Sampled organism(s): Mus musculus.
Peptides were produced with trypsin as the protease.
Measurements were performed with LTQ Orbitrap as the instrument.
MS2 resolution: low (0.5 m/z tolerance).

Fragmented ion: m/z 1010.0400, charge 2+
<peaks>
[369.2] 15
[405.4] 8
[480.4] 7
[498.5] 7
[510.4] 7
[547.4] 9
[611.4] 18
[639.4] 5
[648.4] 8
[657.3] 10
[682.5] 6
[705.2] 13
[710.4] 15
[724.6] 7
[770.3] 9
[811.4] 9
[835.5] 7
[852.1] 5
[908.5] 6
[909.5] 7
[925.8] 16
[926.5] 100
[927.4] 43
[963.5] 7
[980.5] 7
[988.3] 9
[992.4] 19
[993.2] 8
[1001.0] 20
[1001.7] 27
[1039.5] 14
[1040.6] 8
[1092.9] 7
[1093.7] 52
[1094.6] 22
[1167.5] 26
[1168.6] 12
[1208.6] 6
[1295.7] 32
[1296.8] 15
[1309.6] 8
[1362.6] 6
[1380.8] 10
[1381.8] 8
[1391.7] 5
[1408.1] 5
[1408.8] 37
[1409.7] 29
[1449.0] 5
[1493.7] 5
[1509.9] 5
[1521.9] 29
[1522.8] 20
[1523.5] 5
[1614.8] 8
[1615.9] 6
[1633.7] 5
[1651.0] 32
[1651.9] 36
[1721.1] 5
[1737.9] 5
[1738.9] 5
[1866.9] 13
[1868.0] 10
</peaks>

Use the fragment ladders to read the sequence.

At charge 2+, a precursor m/z of 1010.0400 gives a neutral mass of 2018.065 Da.

y ladder, read from the C-terminal end, beginning with water plus a proton (19.018):
y? 369.2: +350.2 = an open gap
y? 611.4: +242.2 = tentatively E + L/I, or K/Q + N, order unknown
y? 724.6: +113.2 = L/I
y? 980.5: +255.9 = perhaps K/Q + K/Q
y? 1093.7: +113.2 = L/I
y? 1208.6: +114.9 = D
y? 1309.6: +101.0 = T
y? 1614.8: +305.2 = an open gap
Between the last y ion and the whole peptide (MH+): 404.3 = an open gap

In the b series, reading runs from the N-terminus and begins at a proton (1.007):
b? 405.4: +404.4 = an open gap
b? 710.4: +305.0 = an open gap
b? 811.4: +101.0 = T
b? 926.5: +115.1 = D
b? 1039.5: +113.0 = L/I
b? 1167.5: +128.0 = K/Q
b? 1295.7: +128.2 = K/Q
b? 1408.8: +113.1 = L/I
b? 1521.9: +113.1 = L/I
b? 1651.0: +129.1 = E
b? 1737.9: +86.9 = S
b? 1866.9: +129.0 = E
Mass difference, last b ion to MH+ minus H2O: 134.2 = an open gap

That gives (404.4 Da)(305.0 Da)TDL(K/Q)(K/Q)LLESE(134.2 Da); these steps do not settle the rest. Read L as L or I.

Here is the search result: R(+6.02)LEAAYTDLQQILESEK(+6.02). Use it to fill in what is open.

R(+6.02)LE accounts for the 404.4 gap (calc. 404.248).
AAY accounts for the 305.0 gap (calc. 305.138).
K(+6.02) accounts for the 134.2 gap (calc. 134.115).
Its calculated mass is 2018.072 Da, and the precursor gives 2018.065.

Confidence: 0.99
Interpreted peaks: 926.5 = b(8)+; 1093.7 = y(9)+; 927.4 = b(8)+ iso1; 1408.8 = b(12)+; 1651.9 = b(14)+ iso1; 1651.0 = b(14)+; 1295.7 = b(11)+; 1521.9 = b(13)+; 1409.7 = b(12)+ iso1; 1167.5 = b(10)+; 1094.6 = y(9)+ iso1; 1001.0 = parent-H2O++; 1522.8 = b(13)+ iso1; 611.4 = y(5)+; 369.2 = y(3)+; 1296.8 = b(11)+ iso1; 710.4 = b(6)+; 1039.5 = b(9)+; 1866.9 = b(16)+; 1168.6 = b(10)+ iso1; 1868.0 = b(16)+ iso1; 547.4 = b(5)+ or y(9)++; 811.4 = b(7)+; 1614.8 = y(14)+; 648.4 = b(11)++; 1309.6 = y(11)+; 405.4 = b(3)+; 1040.6 = b(9)+ iso1; 963.5 = y(8)-NH3+; 480.4 = y(4)-H2O+; 724.6 = y(6)+; 909.5 = b(8)-NH3+; 835.5 = y(7)-NH3+; 980.5 = y(8)+; 682.5 = a(6)+; 1208.6 = y(10)+; 1615.9 = y(14)+ iso1; 908.5 = b(8)-H2O+; 1738.9 = b(15)+ iso1; 1391.7 = b(12)-NH3+; 1737.9 = b(15)+; 1633.7 = b(14)-NH3+